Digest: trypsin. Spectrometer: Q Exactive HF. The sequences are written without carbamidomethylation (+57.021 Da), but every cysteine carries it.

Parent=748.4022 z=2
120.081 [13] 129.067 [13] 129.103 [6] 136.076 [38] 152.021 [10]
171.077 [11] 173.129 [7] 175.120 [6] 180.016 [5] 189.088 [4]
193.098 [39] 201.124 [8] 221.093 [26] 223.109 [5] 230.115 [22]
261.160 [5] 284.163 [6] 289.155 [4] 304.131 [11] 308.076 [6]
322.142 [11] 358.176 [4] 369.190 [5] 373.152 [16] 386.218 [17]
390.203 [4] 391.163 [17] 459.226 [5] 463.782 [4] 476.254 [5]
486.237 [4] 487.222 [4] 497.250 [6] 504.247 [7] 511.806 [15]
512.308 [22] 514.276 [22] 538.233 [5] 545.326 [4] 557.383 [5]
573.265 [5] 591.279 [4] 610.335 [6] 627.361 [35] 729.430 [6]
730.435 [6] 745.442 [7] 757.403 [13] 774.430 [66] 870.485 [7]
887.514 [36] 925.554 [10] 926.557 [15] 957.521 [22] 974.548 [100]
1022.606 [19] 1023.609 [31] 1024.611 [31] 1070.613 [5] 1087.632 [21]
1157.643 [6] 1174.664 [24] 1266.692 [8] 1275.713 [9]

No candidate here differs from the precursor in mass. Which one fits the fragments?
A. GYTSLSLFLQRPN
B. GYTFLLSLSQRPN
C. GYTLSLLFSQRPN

Select A (GYTSLSLFLQRPN). Series b and y, matched ions: 13 for A, 8 for B and 9 for C.

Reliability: very high
Assignments: imm. F at 120.081; imm. Y at 136.076; int(TS-H2O) at 171.077; int(SL-CO) at 173.129; int(TS) at 189.088; a2 at 193.098; int(SL) at 201.124; b2 at 221.093; y2 at 230.115; int(LF) at 261.160; b3-H2O at 304.131; b3 at 322.142; y3-NH3 at 369.190; y3 at 386.218; b4-H2O at 391.163; y4-NH3 at 497.250; b5-H2O at 504.247; y4 at 514.276; int(FLQR) at 545.326; b6-H2O at 591.279; y5-NH3 at 610.335; y5 at 627.361; y6-NH3 at 757.403; y6 at 774.430; y7-NH3 at 870.485; y7 at 887.514; y8-NH3 at 957.521; y8 at 974.548; y9-NH3 at 1070.613; y9 at 1087.632; y10-NH3 at 1157.643; y10 at 1174.664; b11 at 1266.692; y11 at 1275.713